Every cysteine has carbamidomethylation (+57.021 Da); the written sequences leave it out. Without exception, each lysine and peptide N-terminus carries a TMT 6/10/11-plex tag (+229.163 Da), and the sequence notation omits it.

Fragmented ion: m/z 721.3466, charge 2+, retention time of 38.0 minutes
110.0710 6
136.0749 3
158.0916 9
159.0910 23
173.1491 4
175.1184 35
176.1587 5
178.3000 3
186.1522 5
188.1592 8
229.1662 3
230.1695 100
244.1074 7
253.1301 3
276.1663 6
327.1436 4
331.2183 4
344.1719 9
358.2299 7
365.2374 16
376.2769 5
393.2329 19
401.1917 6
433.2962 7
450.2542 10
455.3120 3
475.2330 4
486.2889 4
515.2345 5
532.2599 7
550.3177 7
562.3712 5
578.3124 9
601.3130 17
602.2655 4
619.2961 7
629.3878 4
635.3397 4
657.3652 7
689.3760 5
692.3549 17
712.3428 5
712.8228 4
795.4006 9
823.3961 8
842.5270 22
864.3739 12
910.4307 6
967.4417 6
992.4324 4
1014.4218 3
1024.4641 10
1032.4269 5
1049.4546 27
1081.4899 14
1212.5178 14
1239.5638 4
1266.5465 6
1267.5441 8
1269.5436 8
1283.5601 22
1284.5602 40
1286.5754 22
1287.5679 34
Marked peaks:
mz,ion
136.0749,imm(Y)
158.0916,y1-NH3
159.0910,imm(W)
175.1184,y1
230.1695,tag ion
244.1074,int. GW
344.1719,y2-NH3
365.2374,a1
393.2329,b1
401.1917,y3-NH3
450.2542,b2
515.2345,y5-NH3
532.2599,y5
550.3177,a3
578.3124,b3
602.2655,y6-NH3
619.2961,y6
635.3397,b4
692.3549,b5
712.3428,parent-H2O^2
712.8228,parent-NH3^2
795.4006,a6
823.3961,b6
864.3739,y9
910.4307,b7
967.4417,b8
992.4324,y10
1024.4641,b9
1032.4269,y11-NH3
1049.4546,y11
1081.4899,b10
Possible peptides:
1) YGQGGMSGGGWR: 99%
Calculated monoisotopic mass: 1440.6771 Da; Mass error: +1.1 ppm; Explained intensity: 58%; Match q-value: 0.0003; Specificity: one end was not made by the enzyme

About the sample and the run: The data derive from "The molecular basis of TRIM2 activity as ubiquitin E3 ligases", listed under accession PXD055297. The study's record names Homo sapiens and Mus musculus. Recorded for this sample: method: TMT isobaric labelling, high pH reversed-phase fractionation, nanoLC-MS/MS DDA; fraction: fraction 10. Proteins were subjected to digestion with trypsin. The data were collected using HCD fragmentation.